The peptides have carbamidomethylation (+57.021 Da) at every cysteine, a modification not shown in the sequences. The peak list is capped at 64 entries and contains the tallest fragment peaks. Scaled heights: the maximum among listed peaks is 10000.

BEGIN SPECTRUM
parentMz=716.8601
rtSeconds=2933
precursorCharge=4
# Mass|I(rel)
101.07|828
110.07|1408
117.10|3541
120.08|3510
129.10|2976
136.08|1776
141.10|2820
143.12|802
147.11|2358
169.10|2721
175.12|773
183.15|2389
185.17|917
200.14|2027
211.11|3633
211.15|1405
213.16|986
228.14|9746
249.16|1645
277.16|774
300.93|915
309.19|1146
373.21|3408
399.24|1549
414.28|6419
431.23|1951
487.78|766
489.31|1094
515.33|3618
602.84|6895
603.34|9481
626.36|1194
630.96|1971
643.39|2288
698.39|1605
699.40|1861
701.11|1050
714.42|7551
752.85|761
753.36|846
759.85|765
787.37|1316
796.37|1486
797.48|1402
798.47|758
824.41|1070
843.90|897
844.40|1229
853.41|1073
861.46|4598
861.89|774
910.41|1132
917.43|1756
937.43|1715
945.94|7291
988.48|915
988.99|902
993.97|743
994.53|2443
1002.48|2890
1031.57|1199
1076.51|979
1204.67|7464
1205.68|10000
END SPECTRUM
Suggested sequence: APFGGGVHTPEMHADSLEGLM(ox)AQTPGLK (probable)
Modifications: oxidation on M21
Mass error: +16.7 ppm
Cleavages seen: 12 of 27
Precursor neutral mass: 2863.411 Da
Labelled peaks: y1 (147.11); y4 (414.28); y5 (515.33); y6 (643.39); y7 (714.42); y8 (861.46); y8^2+ (431.23); y9^2+ (487.78); y10 (1031.57); b2 (169.10); b9 (824.41); b15^2+ (752.85); b16^2+ (796.37); b18^2+ (917.43); b19^2+ (945.94); b19^3+ (630.96); b20^2+ (1002.48); y1-H2O (129.10); y5-H2O^2+ (249.16); y6-NH3 (626.36); y8-CH4SO^2+ (399.24); b17-H2O^2+ (843.90); a2 (141.10); Imm-Q (101.07); Imm-H (110.07); Imm-F (120.08); b17-H2O^2+ isotope (844.40)

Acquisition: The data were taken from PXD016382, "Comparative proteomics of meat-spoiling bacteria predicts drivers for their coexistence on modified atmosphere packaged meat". Conditions of this sample: material: bacterial cells; medium: meat simulation medium; time: exponential growth phase. enzyme=trypsin. Instrument: Q Exactive HF-X, HCD.